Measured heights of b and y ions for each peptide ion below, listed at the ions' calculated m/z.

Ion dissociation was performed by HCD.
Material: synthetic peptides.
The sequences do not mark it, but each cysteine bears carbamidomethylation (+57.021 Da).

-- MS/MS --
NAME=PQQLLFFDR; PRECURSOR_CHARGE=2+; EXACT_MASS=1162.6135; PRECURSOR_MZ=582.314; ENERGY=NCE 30
peak, M/Z, I(rel), annotation
1, 938.509, 999, y7+
2, 226.119, 809, b2+
3, 697.367, 529, y5+
4, 810.451, 519, y6+
5, 584.283, 470, y4+
6, 354.177, 460, b3+
7, 1066.568, 250, y8+
8, 467.261, 190, b4+
9, 175.119, 180, y1+
10, 437.214, 170, y3+
11, 580.345, 70, b5+
12, 290.146, 60, y2+
13, 533.788, 60, y8++
14, 727.414, 40, b6+
15, 874.482, 30, b7+
16, 989.509, 30, b8+

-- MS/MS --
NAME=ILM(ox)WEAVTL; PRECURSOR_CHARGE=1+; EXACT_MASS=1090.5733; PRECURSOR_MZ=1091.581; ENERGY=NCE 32
peak, M/Z, I(rel), annotation
1, 374.211, 999, b3+
2, 760.370, 370, b6+
3, 689.333, 280, b5+
4, 227.175, 200, b2+
5, 560.290, 200, b4+
6, 532.298, 160, y5+
7, 718.377, 100, y6+
8, 859.438, 80, b7+
9, 233.150, 60, y2+
10, 960.486, 30, b8+

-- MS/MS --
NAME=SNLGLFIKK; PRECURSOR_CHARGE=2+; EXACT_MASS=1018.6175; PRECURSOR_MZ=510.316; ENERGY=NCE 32
peak, M/Z, I(rel), annotation
1, 202.082, 999, b2+
2, 705.466, 899, y6+
3, 818.550, 350, y7+
4, 147.113, 240, y1+
5, 275.208, 220, y2+
6, 535.360, 190, y4+
7, 648.444, 130, y5+
8, 409.779, 110, y7++
9, 315.166, 90, b3+
10, 388.292, 70, y3+
11, 466.800, 70, y8++
12, 372.188, 20, b4+
13, 745.424, 20, b7+
14, 632.340, 10, b6+
15, 932.593, 10, y8+

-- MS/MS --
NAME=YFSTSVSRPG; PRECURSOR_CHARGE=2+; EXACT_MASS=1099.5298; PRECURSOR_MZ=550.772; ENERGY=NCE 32
peak, M/Z, I(rel), annotation
1, 790.405, 999, y8+
2, 602.326, 260, y6+
3, 311.139, 220, b2+
4, 703.373, 220, y7+
5, 416.225, 150, y4+
6, 515.294, 120, y5+
7, 937.474, 110, y9+
8, 173.092, 60, y2+
9, 398.171, 40, b3+
10, 329.193, 30, y3+
11, 928.452, 20, b8+

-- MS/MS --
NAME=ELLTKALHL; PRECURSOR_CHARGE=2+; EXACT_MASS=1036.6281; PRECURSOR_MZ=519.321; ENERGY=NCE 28
peak, M/Z, I(rel), annotation
1, 682.425, 999, y6+
2, 243.134, 879, b2+
3, 795.509, 779, y7+
4, 398.258, 759, y7++
5, 453.774, 639, b8++
6, 269.161, 569, y2+
7, 581.377, 420, y5+
8, 454.800, 340, y8++
9, 453.282, 320, y4+
10, 341.716, 150, y6++
11, 769.482, 140, b7+
12, 356.218, 130, b3+
13, 382.245, 120, y3+
14, 132.102, 70, y1+
15, 457.266, 70, b4+
16, 656.398, 70, b6+
17, 906.541, 50, b8+
18, 291.192, 30, y5++
19, 585.361, 20, b5+
20, 908.593, 20, y8+

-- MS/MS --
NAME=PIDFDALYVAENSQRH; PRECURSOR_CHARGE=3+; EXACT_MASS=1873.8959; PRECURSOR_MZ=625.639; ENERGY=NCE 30
peak, M/Z, I(rel), annotation
1, 841.391, 999, y7+
2, 832.887, 529, y14++
3, 940.460, 500, y8+
4, 772.388, 430, b7+
5, 770.354, 400, y6+
6, 641.311, 360, y5+
7, 1103.523, 330, y9+
8, 326.171, 290, b3+
9, 659.304, 270, b6+
10, 211.144, 260, b2+
11, 156.077, 210, y1+
12, 421.199, 180, y7++
13, 527.268, 180, y4+
14, 889.429, 170, y15++
15, 935.451, 170, b8+
16, 588.266, 160, b5+
17, 644.326, 130, y11++
18, 470.733, 120, y8++
19, 552.265, 120, y9++
20, 321.159, 110, y5++
21, 608.807, 90, y10++
22, 775.373, 90, y13++
23, 385.681, 80, y6++
24, 1105.556, 80, b10+
25, 1216.607, 80, y10+
26, 312.178, 70, y2+
27, 701.839, 70, y12++
28, 473.239, 50, b4+
29, 264.138, 40, y4++
30, 440.236, 40, y3+

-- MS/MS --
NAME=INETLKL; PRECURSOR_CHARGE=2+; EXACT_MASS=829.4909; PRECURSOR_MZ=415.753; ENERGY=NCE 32
peak, M/Z, I(rel), annotation
1, 260.197, 999, y2+
2, 717.414, 789, y6+
3, 228.134, 430, b2+
4, 603.371, 350, y5+
5, 373.281, 230, y3+
6, 474.329, 200, y4+
7, 132.102, 130, y1+

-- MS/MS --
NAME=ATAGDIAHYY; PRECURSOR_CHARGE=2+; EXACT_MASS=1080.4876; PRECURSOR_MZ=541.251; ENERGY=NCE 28
peak, M/Z, I(rel), annotation
1, 909.410, 999, y8+
2, 838.373, 699, y7+
3, 173.092, 470, b2+
4, 182.081, 280, y1+
5, 553.241, 230, y4+
6, 666.325, 230, y5+
7, 482.203, 200, y3+
8, 781.352, 130, y6+
9, 345.145, 90, y2+
10, 900.421, 80, b9+
11, 455.209, 70, y8++
12, 505.733, 70, y9++
13, 737.358, 50, b8+
14, 1010.458, 50, y9+
15, 416.178, 40, b5+

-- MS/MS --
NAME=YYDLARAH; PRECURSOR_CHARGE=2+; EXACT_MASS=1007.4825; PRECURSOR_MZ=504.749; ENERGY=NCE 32
peak, M/Z, I(rel), annotation
1, 682.363, 999, y6+
2, 567.336, 340, y5+
3, 845.426, 310, y7+
4, 454.252, 220, y4+
5, 442.161, 120, b3+
6, 156.077, 100, y1+
7, 423.217, 100, y7++
8, 327.134, 60, b2+
9, 383.215, 50, y3+
10, 227.114, 40, y2+
11, 284.172, 30, y5++
12, 341.685, 30, y6++
13, 782.383, 30, b6+
14, 853.420, 20, b7+

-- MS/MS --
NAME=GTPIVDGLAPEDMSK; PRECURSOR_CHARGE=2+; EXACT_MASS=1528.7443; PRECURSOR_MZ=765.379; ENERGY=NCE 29
peak, M/Z, I(rel), annotation
1, 686.345, 999, y13++
2, 706.308, 769, y6+
3, 1062.477, 699, y10+
4, 1161.546, 579, y11+
5, 777.345, 490, y7+
6, 947.450, 430, y9+
7, 369.213, 160, b4+
8, 468.282, 110, b5+
9, 890.429, 110, y8+
10, 256.129, 80, b3+
11, 365.185, 80, y3+
12, 480.212, 70, y4+
13, 1274.630, 70, y12+
14, 234.145, 60, y2+
15, 147.113, 50, y1+
16, 1371.682, 50, y13+
17, 159.076, 30, b2+
18, 753.414, 30, b8+
19, 824.451, 30, b9+

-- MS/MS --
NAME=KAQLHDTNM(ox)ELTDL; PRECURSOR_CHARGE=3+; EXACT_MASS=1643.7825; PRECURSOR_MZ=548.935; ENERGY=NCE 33
peak, M/Z, I(rel), annotation
1, 592.772, 999, b10++
2, 132.102, 849, y1+
3, 247.129, 739, y2+
4, 528.251, 589, b9++
5, 454.733, 330, b8++
6, 649.314, 160, b11++
7, 578.341, 130, b5+
8, 110.071, 110, immonium H
9, 348.177, 100, y3+
10, 441.282, 80, b4+
11, 693.368, 80, b6+
12, 328.198, 60, b3+
13, 757.351, 60, b13++
14, 908.458, 60, b8+
15, 200.139, 40, b2+
16, 794.416, 40, b7+
17, 347.188, 30, b6++
18, 699.838, 30, b12++
19, 1184.536, 30, b10+
20, 289.674, 20, b5++
21, 397.711, 20, b7++
22, 1055.494, 20, b9+